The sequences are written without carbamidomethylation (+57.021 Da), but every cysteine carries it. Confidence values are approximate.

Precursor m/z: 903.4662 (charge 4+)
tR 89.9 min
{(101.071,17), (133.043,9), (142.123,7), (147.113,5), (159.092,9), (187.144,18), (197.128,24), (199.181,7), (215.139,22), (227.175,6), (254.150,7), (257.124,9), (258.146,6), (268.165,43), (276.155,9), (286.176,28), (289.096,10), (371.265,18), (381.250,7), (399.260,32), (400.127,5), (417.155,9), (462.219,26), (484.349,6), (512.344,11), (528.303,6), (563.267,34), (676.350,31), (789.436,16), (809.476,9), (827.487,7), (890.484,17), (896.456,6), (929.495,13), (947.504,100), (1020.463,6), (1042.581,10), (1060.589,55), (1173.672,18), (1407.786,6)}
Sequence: LTALIESVLTTHQPTWDDCQQLLGTLLTGEEK
Conf.: 0.99
Runners-up: nothing close
PTMs: only the fixed ones
Molecular formula: C158H256N40O54S
Calculated mass: 3609.8236 Da
Precursor mass error: +3.3 ppm
Bond coverage: 16 of 31
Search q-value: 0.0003
Observed mass: 3609.836 Da
Residues whose order the peaks leave open: L1-T2, E6-V8, L9-Q13, P14-Q21, G29-E30
Fragment matches:
Imm-Q 101.07
Imm-C(cam) 133.04
y1 147.11
Imm-W 159.09
a2 187.14
b2-H2O 197.13
internal LI-CO 199.18
b2 215.14
internal LI 227.18
internal QQ 257.12
y2-H2O 258.15
b3-H2O 268.17
y2 276.16
b3 286.18
internal CQ 289.10
a4 371.27
b4-H2O 381.25
b4 399.26
internal CQQ 417.16
y4 462.22
a5 484.35
b5 512.34
y5 563.27
y6 676.35
y7 789.44
b8-H2O 809.48
b8 827.49
y8 890.48
y9-H2O 929.50
y9 947.50
y10-H2O 1042.58
y10 1060.59
y11 1173.67
b13 1407.79

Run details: The study's record names Homo sapiens and Mus musculus. Experimental condition: strain: 4T1 (breast cancer cell line); material: exosomes from cell culture supernatant; extract: sequential ultracentrifugation, tryptic digest. Digestion was done with trypsin. Fragmented using HCD.